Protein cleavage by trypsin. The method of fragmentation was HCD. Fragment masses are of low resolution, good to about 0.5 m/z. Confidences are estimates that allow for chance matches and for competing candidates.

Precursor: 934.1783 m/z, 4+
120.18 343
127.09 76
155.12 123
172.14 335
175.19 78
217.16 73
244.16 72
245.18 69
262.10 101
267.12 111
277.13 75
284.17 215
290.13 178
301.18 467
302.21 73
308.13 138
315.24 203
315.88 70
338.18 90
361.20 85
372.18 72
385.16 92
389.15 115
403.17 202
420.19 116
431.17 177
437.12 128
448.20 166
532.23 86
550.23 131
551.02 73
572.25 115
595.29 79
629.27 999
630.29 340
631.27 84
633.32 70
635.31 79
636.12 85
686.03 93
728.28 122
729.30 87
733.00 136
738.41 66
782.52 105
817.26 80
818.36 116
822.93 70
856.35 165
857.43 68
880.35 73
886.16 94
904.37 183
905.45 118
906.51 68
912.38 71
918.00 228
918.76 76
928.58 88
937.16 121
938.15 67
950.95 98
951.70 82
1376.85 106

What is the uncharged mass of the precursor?
(m/z − 1.00728) × 4 = 3732.684 Da.

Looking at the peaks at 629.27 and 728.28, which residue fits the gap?
A difference of 99.01 is observed; it matches valine (V), residue mass 99.07.

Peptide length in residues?
Length: 30 residues.

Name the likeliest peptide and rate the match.
1. GNEFFC(cam)EVDEDYIQDKFNLTGLNEQVPH(cam)YR	90%

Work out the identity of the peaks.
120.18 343 Imm-F
127.09 76 ?
155.12 123 b2-NH3
172.14 335 b2
175.19 78 y1
217.16 73 ?
244.16 72 ?
245.18 69 ?
262.10 101 ?
267.12 111 ?
277.13 75 ?
284.17 215 b3-NH3
290.13 178 ?
301.18 467 b3
302.21 73 ?
308.13 138 ?
315.24 203 y4²⁺
315.88 70 ?
338.18 90 y2
361.20 85 ?
372.18 72 ?
385.16 92 ?
389.15 115 ?
403.17 202 ?
420.19 116 a4
431.17 177 b4-NH3
437.12 128 ?
448.20 166 b4
532.23 86 y3
550.23 131 ?
551.02 73 ?
572.25 115 ?
595.29 79 b5
629.27 999 y4
630.29 340 y4 13C
631.27 84 ?
633.32 70 ?
635.31 79 y10²⁺
636.12 85 ?
686.03 93 y11²⁺
728.28 122 y5
729.30 87 ?
733.00 136 ?
738.41 66 ?
782.52 105 ?
817.26 80 ?
818.36 116 ?
822.93 70 ?
856.35 165 y6
857.43 68 y6 13C
880.35 73 ?
886.16 94 ?
904.37 183 ?
905.45 118 ?
906.51 68 ?
912.38 71 ?
918.00 228 y22³⁺
918.76 76 ?
928.58 88 ?
937.16 121 y15²⁺
938.15 67 ?
950.95 98 y23³⁺
951.70 82 ?
1376.85 106 ?

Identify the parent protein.
Casein kinase II subunit beta (Csnk2b, P67871), residues 18 to 47; number of other genes with the same peptide: 1.

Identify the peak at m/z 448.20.
You are looking at b4 at m/z 448.20, which corresponds to the first 4 residues (GNEF), charge 1+.

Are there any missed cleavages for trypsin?
1; cleavage was missed after K16.

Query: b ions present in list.
b2, b3, b4 and b5.